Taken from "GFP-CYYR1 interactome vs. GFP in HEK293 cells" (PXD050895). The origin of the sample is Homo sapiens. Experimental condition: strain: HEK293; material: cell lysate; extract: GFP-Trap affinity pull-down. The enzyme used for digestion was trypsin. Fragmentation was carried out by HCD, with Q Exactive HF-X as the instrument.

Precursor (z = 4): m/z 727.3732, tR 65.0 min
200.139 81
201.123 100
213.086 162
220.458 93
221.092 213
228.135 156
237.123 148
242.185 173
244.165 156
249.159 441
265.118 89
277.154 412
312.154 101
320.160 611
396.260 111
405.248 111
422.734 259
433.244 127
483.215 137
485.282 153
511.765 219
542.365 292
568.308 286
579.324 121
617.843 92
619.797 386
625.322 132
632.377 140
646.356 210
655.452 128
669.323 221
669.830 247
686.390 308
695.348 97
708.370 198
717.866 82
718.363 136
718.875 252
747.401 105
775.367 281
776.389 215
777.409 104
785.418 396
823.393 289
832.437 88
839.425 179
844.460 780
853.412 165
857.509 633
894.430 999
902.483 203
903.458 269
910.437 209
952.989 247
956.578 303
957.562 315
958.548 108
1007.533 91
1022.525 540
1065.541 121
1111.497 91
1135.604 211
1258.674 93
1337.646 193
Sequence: SVEHAKPTAAMDVPDVGNMVSDLPGLKK
Posterior probability: 90%
Molecular formula: C125H208N34O41S2
Monoisotopic mass: 2905.4678 Da
Mass error: -1.4 ppm
Cleavages seen: 11 of 27
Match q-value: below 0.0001
From protein: Uncharacterized protein C15orf39 (C15orf39, Q6ZRI6)
Position in protein: 593-620
Measured neutral mass: 2905.464 Da
Stretches of unproven order: S1-D12, S21-D22, P24-K28
Assigned peaks: int DVP = 312.154, int PGLK = 396.260, y5+ = 542.365, b12++ = 619.797, y6+ = 655.452, b13++ = 669.323, b13++ isotope = 669.830, b14++ = 717.866, b14++ isotope = 718.363, b15++ = 775.367, y15++ = 785.418, b8-H2O+ = 832.437, b17++ = 853.412, y8+ = 857.509, b9-H2O+ = 903.458, b18++ = 910.437, y9+ = 956.578, y12+ = 1258.674, b13+ = 1337.646